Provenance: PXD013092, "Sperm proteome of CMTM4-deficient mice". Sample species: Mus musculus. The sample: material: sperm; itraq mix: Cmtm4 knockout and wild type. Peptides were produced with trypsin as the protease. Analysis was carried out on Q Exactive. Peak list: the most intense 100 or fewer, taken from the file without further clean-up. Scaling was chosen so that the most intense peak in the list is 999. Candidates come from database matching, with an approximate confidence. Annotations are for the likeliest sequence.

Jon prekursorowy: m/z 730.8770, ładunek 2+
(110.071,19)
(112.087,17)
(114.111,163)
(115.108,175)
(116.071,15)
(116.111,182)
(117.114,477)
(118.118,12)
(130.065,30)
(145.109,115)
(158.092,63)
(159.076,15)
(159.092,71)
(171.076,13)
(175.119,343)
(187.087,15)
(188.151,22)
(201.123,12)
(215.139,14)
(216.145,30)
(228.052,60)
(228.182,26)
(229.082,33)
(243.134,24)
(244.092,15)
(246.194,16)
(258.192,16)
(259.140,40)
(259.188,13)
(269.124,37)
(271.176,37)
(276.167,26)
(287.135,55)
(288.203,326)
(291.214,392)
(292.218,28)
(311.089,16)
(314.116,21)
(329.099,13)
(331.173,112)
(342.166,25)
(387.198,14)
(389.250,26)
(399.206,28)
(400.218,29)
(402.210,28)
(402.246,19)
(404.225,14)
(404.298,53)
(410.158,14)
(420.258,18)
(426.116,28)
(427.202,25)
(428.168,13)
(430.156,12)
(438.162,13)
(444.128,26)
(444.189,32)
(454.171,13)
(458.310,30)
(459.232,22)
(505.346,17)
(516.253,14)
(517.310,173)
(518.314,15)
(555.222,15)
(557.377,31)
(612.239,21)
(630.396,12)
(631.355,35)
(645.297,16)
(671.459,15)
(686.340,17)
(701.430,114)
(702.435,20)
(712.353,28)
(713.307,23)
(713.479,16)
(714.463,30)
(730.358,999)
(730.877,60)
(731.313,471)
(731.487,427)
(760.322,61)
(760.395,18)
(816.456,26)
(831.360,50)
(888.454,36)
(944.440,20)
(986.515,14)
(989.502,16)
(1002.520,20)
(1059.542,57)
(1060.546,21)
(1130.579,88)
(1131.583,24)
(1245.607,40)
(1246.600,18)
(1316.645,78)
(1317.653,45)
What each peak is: imm(R-NH3) = 112.09; tag reporter = 114.11; tag reporter = 115.11; tag reporter = 116.11; tag reporter = 117.11; tag reporter 13C = 118.12; tag ion = 145.11; y1-NH3 = 158.09; y1 = 175.12; a1 = 188.15; b1 = 216.15; DAG internal = 244.09; y2-NH3 = 259.14; y2 = 276.17; b2 = 331.17; y3-NH3 = 387.20; y7-NH3²⁺ = 400.22; b3 = 402.21; y3 = 404.23; b4 = 459.23; b5 = 516.25; y4 = 517.31; y4 13C = 518.31; y5 = 630.40; b6 = 645.30; y6 = 701.43; y6 13C = 702.44; p²⁺ = 730.88; b7 = 760.32; y7 = 816.46; b8 = 831.36; b9 = 944.44; y9 = 1002.52; y10 = 1059.54; y10 13C = 1060.55; y11 = 1130.58; y11 13C = 1131.58; y12 = 1245.61; y12 13C = 1246.60
Interpretation: (itraq4)-ADAGGEDAILQTR
Conf.: 99%
PTMs: an iTRAQ 4-plex tag on the N-terminus; Formula: C57[13C]3H101N18[15N]O23; Precursor mass error: +0.4 ppm; Matched intensity: 40%; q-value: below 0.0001; Order not shown by the fragments: none